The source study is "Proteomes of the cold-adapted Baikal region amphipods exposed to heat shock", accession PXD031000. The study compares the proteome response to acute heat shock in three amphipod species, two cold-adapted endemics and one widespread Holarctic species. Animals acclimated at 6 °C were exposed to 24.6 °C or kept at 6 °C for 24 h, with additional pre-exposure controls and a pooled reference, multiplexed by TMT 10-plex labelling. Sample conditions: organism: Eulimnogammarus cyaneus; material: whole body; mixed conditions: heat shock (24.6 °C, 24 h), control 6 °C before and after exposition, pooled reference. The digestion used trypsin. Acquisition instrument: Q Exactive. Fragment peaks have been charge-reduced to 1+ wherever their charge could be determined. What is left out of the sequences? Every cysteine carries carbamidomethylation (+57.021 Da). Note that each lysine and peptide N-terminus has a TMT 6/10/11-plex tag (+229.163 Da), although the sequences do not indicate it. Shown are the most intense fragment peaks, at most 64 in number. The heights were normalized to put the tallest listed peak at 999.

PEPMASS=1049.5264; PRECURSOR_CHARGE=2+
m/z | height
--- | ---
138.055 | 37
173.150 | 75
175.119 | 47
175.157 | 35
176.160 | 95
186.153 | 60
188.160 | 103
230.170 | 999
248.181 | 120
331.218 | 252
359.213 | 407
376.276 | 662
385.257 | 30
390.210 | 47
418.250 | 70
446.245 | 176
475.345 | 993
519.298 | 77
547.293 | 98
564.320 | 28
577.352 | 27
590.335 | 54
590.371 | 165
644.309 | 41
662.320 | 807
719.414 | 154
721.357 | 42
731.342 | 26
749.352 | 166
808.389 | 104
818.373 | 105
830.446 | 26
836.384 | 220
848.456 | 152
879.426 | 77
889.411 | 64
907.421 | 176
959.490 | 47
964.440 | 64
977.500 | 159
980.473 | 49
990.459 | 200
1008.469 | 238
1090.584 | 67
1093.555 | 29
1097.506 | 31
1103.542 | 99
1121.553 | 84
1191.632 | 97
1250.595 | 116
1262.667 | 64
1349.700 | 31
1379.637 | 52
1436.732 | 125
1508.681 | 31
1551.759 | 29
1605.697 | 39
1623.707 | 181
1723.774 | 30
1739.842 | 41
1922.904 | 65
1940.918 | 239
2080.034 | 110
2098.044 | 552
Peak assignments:
- y1 +K, 376.28
- y2 +V, 475.35
- y3 +D, 590.37
- y4 +E, 719.41
- y5 +E, 848.46
- y6 +E, 977.50
- y7 +I, 1090.58
- y8 +T, 1191.63
- y9 +A, 1262.67
- y10 +S, 1349.70
- y11 +S, 1436.73
- y12 +D, 1551.76
- y14 +ST, 1739.84
- b1 +E, 359.21
- b2 +S, 446.25
- b3 +T, 547.29
- b4 +D, 662.32
- b5 +S, 749.35
- b6 +S, 836.38
- b7 +A, 907.42
- b8 +T, 1008.47
- b9 +I, 1121.55
- b10 +E, 1250.60
- b11 +E, 1379.64
- b12 +E, 1508.68
- b13 +D, 1623.71
- y5-H2O, 830.45
- y6-H2O, 959.49
- b4-H2O, 644.31
- b5-H2O, 731.34
- b6-H2O, 818.37
- b7-H2O, 889.41
- b8-H2O, 990.46
- b9-H2O, 1103.54
- b13-H2O, 1605.70
- a1, 331.22
- a2, 418.25
- a3, 519.30
- a5, 721.36
- a6, 808.39
- a7, 879.43
- a8, 980.47
- a9, 1093.56
- parent, 2098.04
- tag ion, 230.17
Leading candidate: ESTDSSATIEEEDVK
Confidence: very strong, 99%
Formula: C81[13C]8H146N18[15N]2O37
Calculated mass: 2097.0367 Da
Matched intensity: 87%
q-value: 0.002
Neutral mass: 2097.038 Da
Stretches of unproven order: none